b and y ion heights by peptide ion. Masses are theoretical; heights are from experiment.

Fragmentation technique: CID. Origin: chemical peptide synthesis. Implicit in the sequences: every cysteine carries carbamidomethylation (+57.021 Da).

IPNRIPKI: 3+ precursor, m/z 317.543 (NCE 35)
297.6897 2 b5^2+
357.2496 2 y3
370.7425 4 y6^2+
410.2636 2 b7^2+
419.2689 100 y7^2+

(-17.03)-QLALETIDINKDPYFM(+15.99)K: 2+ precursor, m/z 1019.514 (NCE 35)
294.1482 1 y2
409.2445 6 b4
441.2166 5 y3
538.2871 5 b5
586.2944 2 y9^2+
604.2800 2 y4
639.3348 8 b6
643.8079 1 y10^2+
701.3327 73 y5
717.8774 1 b13^2+
750.8738 6 y12^2+
752.4189 6 b7
799.4091 1 b14^2+
815.3951 1 y13^2+
816.3597 8 y6
867.4458 3 b8
871.9371 2 y14^2+
872.9432 1 b15^2+
907.4557 1 y15^2+
944.4546 4 y7
980.5299 3 b9
1058.4976 11 y8
1171.5817 10 y9
1222.6677 7 b11
1286.6085 13 y10
1337.6947 100 b12
1399.6926 3 y11
1500.7402 4 y12
1597.8108 3 b14
1629.7828 1 y13
1744.8793 2 b15

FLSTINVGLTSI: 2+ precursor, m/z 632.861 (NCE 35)
219.1339 9 y2
261.1598 3 b2
320.1816 17 y3
348.1918 3 b3
433.2657 1 y4
449.2395 4 b4
490.2871 53 y5
562.3235 60 b5
589.3555 45 y6
676.3665 13 b6
703.3985 100 y7
775.4349 53 b7
816.4825 7 y8
832.4564 3 b8
917.5302 4 y9
945.5404 15 b9
1004.5623 6 y10
1046.5880 16 b10
1133.6201 7 b11

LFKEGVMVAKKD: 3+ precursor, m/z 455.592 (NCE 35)
134.0448 2 y1
231.1396 8 y4^2+
261.1598 12 b2
262.1397 15 y2
280.6738 9 y5^2+
337.6972 7 b6^2+
346.1940 31 y6^2+
389.2547 74 b3
390.2347 19 y3
395.7282 5 y7^2+
403.2175 5 b7^2+
424.2390 16 y8^2+
461.2718 14 y4
488.2702 1 b9^2+
488.7602 26 y9^2+
518.2973 5 b4
552.8077 100 y10^2+
560.3402 48 y5
575.3188 3 b5
616.3652 20 b11^2+
626.3419 94 y11^2+
674.3872 19 b6
691.3807 14 y6
805.4277 9 b7
847.4706 2 y8
976.5132 3 y9
1103.6282 1 b10

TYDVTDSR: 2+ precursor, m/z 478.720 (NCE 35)
262.1510 37 y2
265.1183 32 b2
377.1779 6 y3
380.1452 22 b3
428.1958 2 y7^2+
577.2940 15 y5
580.2613 3 b5
692.3210 100 y6
695.2883 7 b6

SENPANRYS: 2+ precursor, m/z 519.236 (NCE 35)
217.0819 42 b2
269.1132 11 y2
331.1248 13 b3
354.1772 10 y6^2+
385.1830 2 b7^2+
411.1987 87 y7^2+
425.2143 8 y3
428.1776 5 b4
466.7147 98 b8^2+
475.7200 2 y8^2+
499.2147 10 b5
539.2573 15 y4
610.2944 6 y5
613.2576 3 b6
707.3471 100 y6
769.3588 13 b7
821.3900 47 y7
932.4221 3 b8

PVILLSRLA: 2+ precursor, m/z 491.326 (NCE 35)
197.1284 34 b2
203.1390 5 y2
310.2125 35 b3
359.2401 13 y3
390.2605 73 b7^2+
393.2658 2 y7^2+
423.2966 34 b4
446.2722 100 y4
536.3807 24 b5
559.3562 60 y5
623.4127 9 b6
672.4403 63 y6
779.5138 25 b7
785.5244 92 y7
884.5928 5 y8
892.5978 2 b8

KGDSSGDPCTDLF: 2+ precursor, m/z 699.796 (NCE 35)
279.1703 3 y2
475.2147 2 b5
495.2449 2 y4
503.2007 1 b10^2+
532.2361 2 b6
560.7142 28 b11^2+
617.2562 100 b12^2+
647.2631 28 b7
752.3284 18 y6
904.3465 4 b9
924.3768 1 y8
1005.3942 4 b10
1120.4211 18 b11
1233.5052 6 b12

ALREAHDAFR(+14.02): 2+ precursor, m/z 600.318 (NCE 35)
189.1346 8 y1
336.2030 2 y2
339.6877 2 b6^2+
341.2296 8 b3
365.6852 1 y6^2+
397.2012 9 b7^2+
407.2401 86 y3
432.7198 23 b8^2+
470.2722 6 b4
506.2540 15 b9^2+
508.2570 4 y8^2+
522.2671 7 y4
541.3093 5 b5
564.7991 3 y9^2+
659.3260 7 y5
678.3682 6 b6
730.3631 10 y6
793.3951 100 b7
859.4057 12 y7
864.4323 8 b8
1011.5007 16 b9

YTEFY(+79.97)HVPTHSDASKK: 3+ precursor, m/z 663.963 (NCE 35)
217.1421 1 y4^2+
265.1183 11 b2
275.2078 2 y2
318.1716 1 y6^2+
362.2398 4 y3
386.7010 10 y7^2+
394.1609 6 b3
433.2769 16 y4
437.2249 5 y8^2+
461.1626 5 b6^2+
485.7513 42 y9^2+
510.6968 3 b7^2+
535.2855 13 y10^2+
541.2293 9 b4
548.3038 16 y5
559.2231 6 b8^2+
603.8149 24 y11^2+
609.7470 29 b9^2+
635.3359 32 y6
678.2764 7 b10^2+
721.7925 3 b11^2+
725.3298 37 y12^2+
772.3948 6 y7
779.3060 26 b12^2+
784.2590 3 b5
798.8640 70 y13^2+
814.8245 24 b13^2+
858.3405 12 b14^2+
863.3853 66 y14^2+
873.4424 9 y8
913.9091 60 y15^2+
921.3179 12 b6
922.3880 100 b15^2+
970.4952 36 y9
1020.3863 23 b7
1069.5636 2 y10
1117.4391 1 b8
1206.6226 1 y11
1218.4867 3 b9

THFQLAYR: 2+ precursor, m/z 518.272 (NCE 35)
175.1190 2 y1
239.1139 46 b2
338.1823 5 y2
386.1823 19 b3
409.2194 10 y3
467.7483 32 y7^2+
522.3035 6 y4
627.3250 4 b5
650.3621 29 y5
698.3621 4 b6
797.4304 100 y6
861.4254 2 b7

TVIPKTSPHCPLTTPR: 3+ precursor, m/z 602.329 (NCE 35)
201.1234 11 b2
314.2074 6 b3
342.7056 2 y6^2+
373.2194 1 y3
422.7209 6 y7^2+
474.2671 2 y4
481.2769 7 b9^2+
491.2504 2 y8^2+
539.7767 3 y9^2+
561.2922 26 b10^2+
583.2928 1 y10^2+
587.3511 6 y5
633.8166 2 y11^2+
684.4039 31 y6
697.8641 2 y12^2+
746.3904 100 y13^2+
802.9325 33 y14^2+
844.4346 6 y7
961.5466 4 b9

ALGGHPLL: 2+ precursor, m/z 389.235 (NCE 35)
132.1019 4 y1
185.1284 29 b2
242.1499 3 b3
323.6872 4 b7^2+
342.2387 2 y3
353.7159 8 y7^2+
436.2303 2 b5
536.3191 5 y5
593.3406 100 y6
646.3671 16 b7
706.4246 1 y7